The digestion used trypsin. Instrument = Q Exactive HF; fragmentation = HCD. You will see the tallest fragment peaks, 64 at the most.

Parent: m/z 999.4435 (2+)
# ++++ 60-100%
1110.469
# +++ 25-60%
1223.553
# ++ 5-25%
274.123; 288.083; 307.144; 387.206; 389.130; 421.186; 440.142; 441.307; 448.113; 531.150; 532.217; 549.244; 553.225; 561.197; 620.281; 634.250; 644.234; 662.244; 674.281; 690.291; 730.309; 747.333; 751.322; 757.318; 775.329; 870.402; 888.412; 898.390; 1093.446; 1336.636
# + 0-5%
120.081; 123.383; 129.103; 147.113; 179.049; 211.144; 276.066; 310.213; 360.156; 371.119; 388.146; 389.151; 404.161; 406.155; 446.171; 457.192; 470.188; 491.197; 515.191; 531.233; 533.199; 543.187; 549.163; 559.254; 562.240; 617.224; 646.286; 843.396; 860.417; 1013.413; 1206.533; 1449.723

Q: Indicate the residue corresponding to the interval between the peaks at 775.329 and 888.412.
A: The two peaks differ by 113.083; this matches leucine or isoleucine (L/I), residue mass 113.084.

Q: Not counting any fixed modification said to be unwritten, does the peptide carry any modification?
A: Yes, specifically deamidation on N2, carbamidomethylation on C5 and carbamidomethylation on C16.

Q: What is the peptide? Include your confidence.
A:
1. TN(+0.98)GDC(+57.02)LLLPDFMAQNC(+57.02)K	95%

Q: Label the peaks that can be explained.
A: 1110.47 y9+, 1223.55 y10+, 757.32 b7-H2O+, 620.28 y5+, 644.23 b6-H2O+, 1336.64 y11+, 775.33 b7+, 898.39 y7+, 747.33 a7+, 421.19 y3+, 662.24 b6+, 634.25 a6+, 549.24 y4+, 870.40 b8-H2O+, 1093.45 y9-NH3+, 389.13 b4+, 307.14 y2+, 531.15 b5-H2O+, 288.08 int(N(+0.98)GD), 532.22 y4-NH3+, 751.32 y6+, 448.11 int(N(+0.98)GDC(+57.02)), 274.12 int(C(+57.02)L), 690.29 int(PDFMAQ), 387.21 int(C(+57.02)LL), 888.41 b8+, 371.12 b4-H2O+, 211.14 int(LP), 389.15 int(DC(+57.02)L), 1013.41 y8+, 360.16 int(PDF), 549.16 b5+, 860.42 a8+, 129.10 y1-H2O+, 1449.72 y12+, 491.20 int(PDFM), 120.08 immonium F, 404.16 y3-NH3+, 446.17 int(GDC(+57.02)L), 276.07 int(DC(+57.02)), 1206.53 y10-NH3+, 147.11 y1+, 531.23 y4-H2O+

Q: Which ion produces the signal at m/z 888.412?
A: The annotation at m/z 888.412 is b8+, which stands for the first 8 residues (TNGDCLLL), charge 1+.

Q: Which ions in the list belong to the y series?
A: y1, y2, y3, y4, y5, y6, y7, y8, y9, y10, y11 and y12.

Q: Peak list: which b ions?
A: b4, b5, b6, b7 and b8.